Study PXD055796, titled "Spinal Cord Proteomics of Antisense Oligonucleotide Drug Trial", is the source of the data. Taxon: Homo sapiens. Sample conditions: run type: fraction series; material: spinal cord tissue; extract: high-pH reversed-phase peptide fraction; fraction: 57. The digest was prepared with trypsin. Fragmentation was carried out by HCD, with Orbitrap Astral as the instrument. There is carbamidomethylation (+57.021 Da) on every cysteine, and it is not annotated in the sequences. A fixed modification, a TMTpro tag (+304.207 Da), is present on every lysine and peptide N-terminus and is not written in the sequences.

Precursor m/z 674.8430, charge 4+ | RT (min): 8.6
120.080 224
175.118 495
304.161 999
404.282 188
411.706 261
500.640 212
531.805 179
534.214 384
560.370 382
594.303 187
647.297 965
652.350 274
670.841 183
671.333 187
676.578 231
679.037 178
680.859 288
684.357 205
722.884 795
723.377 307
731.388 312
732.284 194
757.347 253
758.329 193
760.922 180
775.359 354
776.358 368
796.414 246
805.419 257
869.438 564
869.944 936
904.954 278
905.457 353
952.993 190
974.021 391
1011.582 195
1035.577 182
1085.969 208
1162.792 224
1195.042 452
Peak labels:
y2	304.16
y5	647.30
b13++ isotope	869.94
b13++	869.44
y1	175.12
y4	534.21
b3	560.37
y6	775.36
b14++ isotope	905.46
b11++	731.39
b10++	680.86
b14++	904.95
b9++	652.35
y6-H2O	757.35
F immonium	120.08
y6-NH3	758.33
b15-NH3++	952.99
b1	404.28
Shortlist:
1. VGVVQYSHEGTFEAIQLDDER - 99%
Elemental formula: C112[13C]7H183N29[15N]2O40
Calculated mass: 2695.3414 Da
Mass error: +0.5 ppm
Matched intensity: 57%
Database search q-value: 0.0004
From protein: Collagen alpha-2(VI) chain (COL6A2, P12110)
Taxon: Homo sapiens
Precursor neutral mass: 2695.343 Da